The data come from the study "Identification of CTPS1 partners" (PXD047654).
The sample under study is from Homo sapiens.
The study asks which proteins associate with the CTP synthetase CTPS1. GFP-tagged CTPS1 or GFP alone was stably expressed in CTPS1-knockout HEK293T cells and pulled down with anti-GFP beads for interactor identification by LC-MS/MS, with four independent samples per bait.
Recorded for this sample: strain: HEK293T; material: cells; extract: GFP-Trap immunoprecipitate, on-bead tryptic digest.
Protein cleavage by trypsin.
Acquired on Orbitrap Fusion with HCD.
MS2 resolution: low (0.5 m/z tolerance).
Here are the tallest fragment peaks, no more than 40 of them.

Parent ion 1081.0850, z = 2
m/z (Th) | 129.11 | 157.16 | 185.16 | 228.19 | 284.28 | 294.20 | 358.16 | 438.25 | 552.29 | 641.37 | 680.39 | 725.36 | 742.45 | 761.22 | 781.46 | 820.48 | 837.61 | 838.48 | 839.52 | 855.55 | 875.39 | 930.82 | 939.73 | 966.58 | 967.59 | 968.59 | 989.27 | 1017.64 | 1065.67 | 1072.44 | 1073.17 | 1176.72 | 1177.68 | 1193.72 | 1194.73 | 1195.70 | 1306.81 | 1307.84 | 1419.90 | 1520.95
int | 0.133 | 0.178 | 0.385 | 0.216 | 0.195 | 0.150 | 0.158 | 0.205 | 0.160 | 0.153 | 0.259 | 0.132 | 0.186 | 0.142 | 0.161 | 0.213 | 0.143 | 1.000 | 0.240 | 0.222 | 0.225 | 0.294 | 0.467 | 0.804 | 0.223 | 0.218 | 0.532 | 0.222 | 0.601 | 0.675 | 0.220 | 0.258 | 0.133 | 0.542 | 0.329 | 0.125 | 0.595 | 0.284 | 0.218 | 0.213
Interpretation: ALVQNDTLLQVKGTGANGSFK
P(correct): 99%
Other candidates: -
Modified residues: none
Chemical formula: C94H157N27O31
Precursor mass error: +0.7 ppm
Share of listed intensity explained: 88%
Bond coverage: 14 of 20
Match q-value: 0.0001
Source protein: Histone H1.10 (H1-10, Q92522)
Residues: 95-115
Order not fixed by the main ion series: A1-L2, Q4-D6, G15-A16, G18-S19, F20-K21
Fragment matches: 294.20 -> y2 +FK, 438.25 -> y4 +GS, 552.29 -> y5 +N, 680.39 -> y7 +GA, 781.46 -> y8 +T, 838.48 -> y9 +G, 966.58 -> y10 +K, 1065.67 -> y11 +V, 1193.72 -> y12 +Q, 1306.81 -> y13 +L, 1419.90 -> y14 +L, 1520.95 -> y15 +T, 939.73 -> y18^2 +QND, 989.27 -> y19^2 +V, 185.16 -> b2 +AL, 284.28 -> b3 +V, 641.37 -> b6 +QND, 742.45 -> b7 +T, 855.55 -> b8 +L, 968.59 -> b9 +L, 129.11 -> y1-H2O, 820.48 -> y9-H2O, 1176.72 -> y12-NH3, 725.36 -> b7-NH3, 837.61 -> b8-H2O, 157.16 -> a2, 761.22 -> y15^2 or b15-H2O^2, 1072.44 -> precursor-H2O^2, 839.52 -> y9 iso1, 967.59 -> y10 iso1, 1177.68 -> y12-NH3 iso1, 1194.73 -> y12 iso1, 1307.84 -> y13 iso1